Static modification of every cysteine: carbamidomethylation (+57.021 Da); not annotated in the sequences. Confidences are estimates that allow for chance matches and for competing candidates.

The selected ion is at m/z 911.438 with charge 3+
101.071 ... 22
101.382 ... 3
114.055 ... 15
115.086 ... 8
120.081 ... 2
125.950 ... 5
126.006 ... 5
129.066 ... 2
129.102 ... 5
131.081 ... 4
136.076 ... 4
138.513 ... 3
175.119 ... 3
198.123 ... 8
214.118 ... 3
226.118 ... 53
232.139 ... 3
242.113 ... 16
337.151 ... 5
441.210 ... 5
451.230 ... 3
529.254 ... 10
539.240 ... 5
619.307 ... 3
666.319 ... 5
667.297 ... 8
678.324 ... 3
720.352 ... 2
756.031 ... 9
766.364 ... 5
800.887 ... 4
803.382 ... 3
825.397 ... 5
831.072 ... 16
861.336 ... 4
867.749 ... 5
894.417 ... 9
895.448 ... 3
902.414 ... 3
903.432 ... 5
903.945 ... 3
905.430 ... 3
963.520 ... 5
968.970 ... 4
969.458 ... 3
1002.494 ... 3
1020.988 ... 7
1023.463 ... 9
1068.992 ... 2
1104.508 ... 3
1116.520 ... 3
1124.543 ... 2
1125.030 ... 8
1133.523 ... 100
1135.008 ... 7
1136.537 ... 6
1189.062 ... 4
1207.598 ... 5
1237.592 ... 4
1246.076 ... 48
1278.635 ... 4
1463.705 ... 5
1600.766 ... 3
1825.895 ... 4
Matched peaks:
y1	175.119
y2	232.139
y4	539.240
y5	667.297
y6	766.364
y7	894.417
y8	1023.463
y9	1136.537
y10	1207.598
y11	1278.635
y13	1463.705
y14	1600.766
y14^2+	800.887
y16	1825.895
y18^2+	1020.988
y22^3+	831.072
b1	114.055
b2	242.113
y17-NH3^2+	968.970
y20-H2O^2+	1124.543
y20-NH3^2+	1125.030
y21-NH3^2+	1189.062
y22-NH3^2+	1237.592
a2	214.118
precursor-H2O^3+	905.430
int QP-CO	198.123
int QP	226.118
int QPQS	441.210
int QPQP	451.230
int PQPQSQ	666.319
imm Q	101.071
imm F	120.081
Top hit: (+42.01)-AQPQPQSQPQHGQAALEQVQCFGR
Estimated probability: 99%
Other possibilities: none
Monoisotopic mass: 2731.2885 Da | Share of listed intensity explained: 48% | Order taken from the database: P3-Q6, S7-Q8, P9-Q10, G12-Q13, C21-F22

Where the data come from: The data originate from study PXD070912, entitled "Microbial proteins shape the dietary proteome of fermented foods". Bead-beating lysis in 5% SDS, S-Trap digestion with trypsin, 1 µg peptides on 75 cm PepMap C18 nanoLC, 140 min gradient, Orbitrap Exploris 480 DDA top-15. Sample conditions: material: tempeh; extract: SDS lysate, S-Trap tryptic peptides. The peptides result from digestion with trypsin. The fragmentation method was HCD, and the measurements were made on Orbitrap Exploris 480.